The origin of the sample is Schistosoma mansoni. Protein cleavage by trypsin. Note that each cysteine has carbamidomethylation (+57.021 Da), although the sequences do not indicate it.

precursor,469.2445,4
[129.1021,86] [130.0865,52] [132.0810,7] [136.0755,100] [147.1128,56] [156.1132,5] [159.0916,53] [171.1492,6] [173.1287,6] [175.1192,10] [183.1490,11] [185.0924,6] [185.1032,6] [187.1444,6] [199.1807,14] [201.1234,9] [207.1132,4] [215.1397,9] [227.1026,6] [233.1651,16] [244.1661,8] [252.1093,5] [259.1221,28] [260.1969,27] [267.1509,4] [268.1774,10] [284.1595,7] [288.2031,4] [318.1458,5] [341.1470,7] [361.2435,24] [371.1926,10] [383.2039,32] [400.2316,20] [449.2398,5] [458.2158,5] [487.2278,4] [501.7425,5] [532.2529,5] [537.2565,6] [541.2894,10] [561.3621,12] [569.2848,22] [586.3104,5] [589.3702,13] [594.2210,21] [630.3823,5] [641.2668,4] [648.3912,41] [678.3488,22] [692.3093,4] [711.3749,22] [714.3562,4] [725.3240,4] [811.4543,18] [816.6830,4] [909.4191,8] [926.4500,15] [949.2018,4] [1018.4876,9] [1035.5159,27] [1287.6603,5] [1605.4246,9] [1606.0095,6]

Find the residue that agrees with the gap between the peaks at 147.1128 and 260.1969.
The gap comes to 113.0841. The residue that fits is leucine or isoleucine (L/I), residue mass 113.0841.

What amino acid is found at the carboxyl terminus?
Lysine (K).

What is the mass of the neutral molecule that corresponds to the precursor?
In daltons, 1872.949, from (m/z − 1.00728) × 4.

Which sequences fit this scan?
KRDWPENHYSSLTLK [very high]

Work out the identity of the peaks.
y1-H2O (129.10), y1-NH3 (130.09), Imm-Y (136.08), y1 (147.11), Imm-W (159.09), int SL-CO (173.13), int LT-CO (187.14), int SL (201.12), int LT (215.14), int PE (227.10), int NH (252.11), y2 (260.20), b2-NH3 (268.18), int PEN (341.15), y3 (361.24), b3-NH3 (383.20), b3 (400.23), int RDW (458.22), b8(2+) (532.25), y5 (561.36), b4-NH3 (569.28), b4 (586.31), y6-H2O (630.38), int PENHY (641.27), y6 (648.39), b11-NH3(2+) (692.31), y7 (811.45), b7-NH3 (909.42), b7 (926.45)

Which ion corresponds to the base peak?
The peak at m/z 136.0755 is the ion Imm-Y, which here means the immonium ion of tyrosine.